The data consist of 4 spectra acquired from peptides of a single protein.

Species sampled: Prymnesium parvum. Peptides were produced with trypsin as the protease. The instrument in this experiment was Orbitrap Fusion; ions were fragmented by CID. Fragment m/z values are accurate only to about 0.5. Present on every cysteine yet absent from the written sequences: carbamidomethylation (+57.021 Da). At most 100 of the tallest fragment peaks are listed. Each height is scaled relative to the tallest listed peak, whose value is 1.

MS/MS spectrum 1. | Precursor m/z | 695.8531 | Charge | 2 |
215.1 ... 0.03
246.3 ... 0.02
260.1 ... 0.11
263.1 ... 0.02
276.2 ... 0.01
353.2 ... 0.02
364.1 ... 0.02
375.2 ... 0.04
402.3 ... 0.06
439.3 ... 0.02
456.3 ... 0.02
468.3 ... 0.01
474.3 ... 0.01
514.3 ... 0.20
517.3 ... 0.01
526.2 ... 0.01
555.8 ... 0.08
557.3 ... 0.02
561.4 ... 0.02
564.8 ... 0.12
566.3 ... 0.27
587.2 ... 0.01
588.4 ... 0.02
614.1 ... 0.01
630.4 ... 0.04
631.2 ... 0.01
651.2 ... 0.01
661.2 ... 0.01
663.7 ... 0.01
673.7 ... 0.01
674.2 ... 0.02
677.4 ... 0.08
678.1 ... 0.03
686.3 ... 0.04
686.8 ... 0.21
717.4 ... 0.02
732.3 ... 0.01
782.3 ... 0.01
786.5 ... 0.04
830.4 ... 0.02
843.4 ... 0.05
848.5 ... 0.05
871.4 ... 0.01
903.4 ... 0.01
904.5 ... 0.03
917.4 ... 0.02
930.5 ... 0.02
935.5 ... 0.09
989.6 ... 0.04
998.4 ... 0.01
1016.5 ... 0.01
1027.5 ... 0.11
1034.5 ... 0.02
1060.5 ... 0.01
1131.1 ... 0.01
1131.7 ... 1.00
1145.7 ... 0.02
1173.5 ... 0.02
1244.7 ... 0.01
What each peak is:
m/z 402.3: y4
m/z 588.4: y6
m/z 848.5: y8
m/z 935.5: y9
m/z 1034.5: y10
m/z 1131.7: y11
m/z 566.3: y11++
m/z 630.4: y12++
m/z 260.1: b2
m/z 989.6: b9
m/z 1173.5: b11
m/z 786.5: b7-NH3
m/z 686.8: prec-H2O++
Candidates: {"MKPVSMEADALAK": "high"}

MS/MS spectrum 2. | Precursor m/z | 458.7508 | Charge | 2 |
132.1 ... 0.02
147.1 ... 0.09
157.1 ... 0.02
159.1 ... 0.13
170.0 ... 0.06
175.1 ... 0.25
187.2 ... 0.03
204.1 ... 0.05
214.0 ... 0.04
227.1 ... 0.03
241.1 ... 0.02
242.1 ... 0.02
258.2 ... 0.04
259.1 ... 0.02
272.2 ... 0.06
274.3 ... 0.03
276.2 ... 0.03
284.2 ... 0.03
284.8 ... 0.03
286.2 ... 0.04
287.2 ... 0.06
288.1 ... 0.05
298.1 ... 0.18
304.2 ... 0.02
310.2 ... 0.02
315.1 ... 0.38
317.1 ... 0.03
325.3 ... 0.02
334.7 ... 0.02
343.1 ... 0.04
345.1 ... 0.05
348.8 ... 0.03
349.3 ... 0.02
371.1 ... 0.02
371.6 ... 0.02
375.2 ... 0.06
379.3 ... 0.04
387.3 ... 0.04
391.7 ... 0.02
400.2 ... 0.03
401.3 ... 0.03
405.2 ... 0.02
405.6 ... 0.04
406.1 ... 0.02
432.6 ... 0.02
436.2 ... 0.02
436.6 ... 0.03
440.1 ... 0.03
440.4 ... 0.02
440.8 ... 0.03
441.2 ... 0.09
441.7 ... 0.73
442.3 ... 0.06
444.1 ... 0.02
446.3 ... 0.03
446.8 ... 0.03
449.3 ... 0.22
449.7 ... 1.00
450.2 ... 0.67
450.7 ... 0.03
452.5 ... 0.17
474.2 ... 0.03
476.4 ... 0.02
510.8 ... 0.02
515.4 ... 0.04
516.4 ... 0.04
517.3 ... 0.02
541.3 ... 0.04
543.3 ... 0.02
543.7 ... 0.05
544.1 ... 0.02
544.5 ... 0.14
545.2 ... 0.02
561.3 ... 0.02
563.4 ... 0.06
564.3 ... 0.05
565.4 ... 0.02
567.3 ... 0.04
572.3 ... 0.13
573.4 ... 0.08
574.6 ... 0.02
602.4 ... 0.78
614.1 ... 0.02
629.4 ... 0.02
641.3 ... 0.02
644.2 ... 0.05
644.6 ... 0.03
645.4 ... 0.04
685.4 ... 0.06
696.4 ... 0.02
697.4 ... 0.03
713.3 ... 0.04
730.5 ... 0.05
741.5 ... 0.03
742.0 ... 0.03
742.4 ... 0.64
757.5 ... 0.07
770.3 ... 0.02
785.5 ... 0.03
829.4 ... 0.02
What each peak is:
m/z 175.1: y1
m/z 515.4: y4
m/z 602.4: y5
m/z 730.5: y6
m/z 315.1: b2
m/z 629.4: b5
m/z 742.4: b6
m/z 298.1: b2-NH3
m/z 287.2: a2
m/z 449.7: prec-H2O++
Candidates: {"WQSNLLR": "fairly high"}

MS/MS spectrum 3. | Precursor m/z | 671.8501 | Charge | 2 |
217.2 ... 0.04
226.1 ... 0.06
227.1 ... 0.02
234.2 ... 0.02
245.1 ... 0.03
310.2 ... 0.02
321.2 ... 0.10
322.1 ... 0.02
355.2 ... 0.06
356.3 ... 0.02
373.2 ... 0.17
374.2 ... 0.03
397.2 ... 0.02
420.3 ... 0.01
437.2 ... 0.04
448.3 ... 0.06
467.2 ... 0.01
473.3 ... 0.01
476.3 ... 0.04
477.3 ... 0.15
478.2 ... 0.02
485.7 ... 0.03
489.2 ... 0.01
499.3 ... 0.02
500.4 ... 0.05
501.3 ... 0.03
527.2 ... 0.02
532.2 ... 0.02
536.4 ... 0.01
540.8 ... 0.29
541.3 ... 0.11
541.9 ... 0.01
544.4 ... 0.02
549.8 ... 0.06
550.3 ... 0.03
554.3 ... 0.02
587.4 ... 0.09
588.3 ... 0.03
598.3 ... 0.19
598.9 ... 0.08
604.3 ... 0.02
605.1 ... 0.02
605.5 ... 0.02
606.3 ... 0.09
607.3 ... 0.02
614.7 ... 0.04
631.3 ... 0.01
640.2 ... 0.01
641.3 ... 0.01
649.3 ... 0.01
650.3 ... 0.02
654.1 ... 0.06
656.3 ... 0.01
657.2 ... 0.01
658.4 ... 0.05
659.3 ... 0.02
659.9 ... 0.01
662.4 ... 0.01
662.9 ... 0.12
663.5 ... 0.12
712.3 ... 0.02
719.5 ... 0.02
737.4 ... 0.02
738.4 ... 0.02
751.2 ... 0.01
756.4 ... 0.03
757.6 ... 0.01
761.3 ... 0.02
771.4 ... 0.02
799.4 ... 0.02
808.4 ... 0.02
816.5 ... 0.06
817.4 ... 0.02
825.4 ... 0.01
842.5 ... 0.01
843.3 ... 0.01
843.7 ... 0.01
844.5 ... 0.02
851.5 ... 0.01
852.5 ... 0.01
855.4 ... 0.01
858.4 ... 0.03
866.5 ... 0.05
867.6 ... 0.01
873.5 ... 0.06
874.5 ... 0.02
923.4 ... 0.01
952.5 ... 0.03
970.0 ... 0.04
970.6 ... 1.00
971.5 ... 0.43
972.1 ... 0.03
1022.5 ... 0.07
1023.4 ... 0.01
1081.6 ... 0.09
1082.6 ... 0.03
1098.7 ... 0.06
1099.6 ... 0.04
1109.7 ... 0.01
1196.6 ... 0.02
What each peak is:
m/z 321.2: y3
m/z 477.3: y5
m/z 606.3: y6
m/z 816.5: y8
m/z 873.5: y9
m/z 437.2: y9++
m/z 970.6: y10
m/z 1098.7: y11
m/z 598.3: y12++
m/z 245.1: b2
m/z 373.2: b3
m/z 527.2: b5
m/z 737.4: b7
m/z 866.5: b8
m/z 1022.5: b10
m/z 952.5: y10-H2O
m/z 540.8: y11-H2O++
m/z 355.2: b3-H2O
m/z 1081.6: y11-NH3 or a11
m/z 662.9: prec-H2O++
m/z 374.2: b3 iso1
m/z 478.2: y5 iso1
m/z 817.4: y8 iso1
m/z 867.6: b8 iso1
m/z 874.5: y9 iso1
m/z 971.5: y10 iso1
m/z 1023.4: b10 iso1
m/z 1099.6: y11 iso1
Candidates: {"FPQPGPLEGVSSK": "high"}

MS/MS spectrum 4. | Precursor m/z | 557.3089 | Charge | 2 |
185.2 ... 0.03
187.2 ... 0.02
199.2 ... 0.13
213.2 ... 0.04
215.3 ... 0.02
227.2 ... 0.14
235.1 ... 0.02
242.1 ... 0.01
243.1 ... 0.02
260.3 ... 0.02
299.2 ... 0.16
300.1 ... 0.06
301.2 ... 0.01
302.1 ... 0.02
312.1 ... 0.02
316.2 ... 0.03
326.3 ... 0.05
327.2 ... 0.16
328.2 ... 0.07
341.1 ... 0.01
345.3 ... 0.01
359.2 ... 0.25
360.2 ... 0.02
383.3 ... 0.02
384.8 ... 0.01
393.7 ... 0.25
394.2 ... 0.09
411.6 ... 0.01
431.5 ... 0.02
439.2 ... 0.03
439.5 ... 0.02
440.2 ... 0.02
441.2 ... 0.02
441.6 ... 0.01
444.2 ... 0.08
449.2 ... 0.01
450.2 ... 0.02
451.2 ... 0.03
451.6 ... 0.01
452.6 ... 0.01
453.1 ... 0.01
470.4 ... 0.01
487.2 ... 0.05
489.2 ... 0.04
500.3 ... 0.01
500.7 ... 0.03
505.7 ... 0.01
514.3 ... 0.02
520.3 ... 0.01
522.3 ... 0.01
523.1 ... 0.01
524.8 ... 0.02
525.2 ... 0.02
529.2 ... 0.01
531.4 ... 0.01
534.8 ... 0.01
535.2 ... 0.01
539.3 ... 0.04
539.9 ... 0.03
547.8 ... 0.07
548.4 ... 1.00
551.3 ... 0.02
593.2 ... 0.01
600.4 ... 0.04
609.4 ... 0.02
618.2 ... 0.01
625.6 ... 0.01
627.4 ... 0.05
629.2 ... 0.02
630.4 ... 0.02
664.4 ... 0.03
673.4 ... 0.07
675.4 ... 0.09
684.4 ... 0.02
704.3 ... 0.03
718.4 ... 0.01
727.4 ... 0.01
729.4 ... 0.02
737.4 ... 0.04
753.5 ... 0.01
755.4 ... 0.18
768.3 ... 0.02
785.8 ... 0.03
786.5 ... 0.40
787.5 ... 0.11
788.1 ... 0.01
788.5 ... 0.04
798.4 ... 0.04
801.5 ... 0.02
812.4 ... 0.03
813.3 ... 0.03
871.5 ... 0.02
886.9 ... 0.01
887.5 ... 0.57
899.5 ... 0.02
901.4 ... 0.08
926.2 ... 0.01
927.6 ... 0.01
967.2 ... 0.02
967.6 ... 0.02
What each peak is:
m/z 359.2: y3
m/z 487.2: y4
m/z 600.4: y5
m/z 786.5: y7
m/z 393.7: y7++
m/z 887.5: y8
m/z 444.2: y8++
m/z 227.2: b2
m/z 514.3: b5
m/z 627.4: b6
m/z 755.4: b7
m/z 967.6: b9
m/z 609.4: b6-H2O
m/z 737.4: b7-H2O
m/z 199.2: a2
m/z 548.4: prec-H2O++
m/z 360.2: y3 iso1
m/z 787.5: y7 iso1
Candidates: {"LLTGELQPDK": "high"}

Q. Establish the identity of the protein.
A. ABC transporter domain-containing protein (AB1Y20_005877, A0AB34J0P1).

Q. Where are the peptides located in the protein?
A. MKPVSMEADALAK (98-110), WQSNLLR (136-142), FPQPGPLEGVSSK (644-656), LLTGELQPDK (707-716).

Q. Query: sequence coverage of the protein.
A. Together they cover 43 out of 1047 residues (4%).